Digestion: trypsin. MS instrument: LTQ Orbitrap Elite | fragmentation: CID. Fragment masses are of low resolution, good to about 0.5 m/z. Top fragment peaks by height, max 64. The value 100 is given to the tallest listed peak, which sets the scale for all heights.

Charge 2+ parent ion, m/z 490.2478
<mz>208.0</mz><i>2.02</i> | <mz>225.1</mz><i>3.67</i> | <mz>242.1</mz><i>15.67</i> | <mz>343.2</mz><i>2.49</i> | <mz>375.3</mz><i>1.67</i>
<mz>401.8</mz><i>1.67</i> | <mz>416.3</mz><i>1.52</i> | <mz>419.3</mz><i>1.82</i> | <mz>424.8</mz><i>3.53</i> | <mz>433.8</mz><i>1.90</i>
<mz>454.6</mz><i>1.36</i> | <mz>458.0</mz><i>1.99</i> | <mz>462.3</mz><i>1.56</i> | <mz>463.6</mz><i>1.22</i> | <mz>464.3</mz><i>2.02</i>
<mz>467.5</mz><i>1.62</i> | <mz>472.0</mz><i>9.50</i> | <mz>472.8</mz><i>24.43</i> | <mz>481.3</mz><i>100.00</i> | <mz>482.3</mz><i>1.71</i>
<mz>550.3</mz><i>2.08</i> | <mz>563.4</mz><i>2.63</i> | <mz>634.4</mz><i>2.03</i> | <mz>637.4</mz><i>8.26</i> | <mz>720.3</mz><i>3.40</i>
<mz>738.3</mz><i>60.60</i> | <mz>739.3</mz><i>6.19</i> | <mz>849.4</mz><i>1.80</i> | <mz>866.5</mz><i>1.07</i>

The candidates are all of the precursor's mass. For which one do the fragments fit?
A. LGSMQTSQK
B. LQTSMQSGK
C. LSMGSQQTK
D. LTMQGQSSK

Option: B; peptide: LQTSMQSGK. Matched b and y ions: 3 for A, 8 for B, 2 for C and 4 for D.

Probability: 99%
Peak identities: 550.3 -> y5+; 637.4 -> y6+; 738.3 -> y7+; 242.1 -> b2+; 343.2 -> b3+; 720.3 -> y7-H2O+; 424.8 -> y8-H2O++; 225.1 -> b2-NH3+; 481.3 -> precursor-H2O++; 739.3 -> y7+ isotope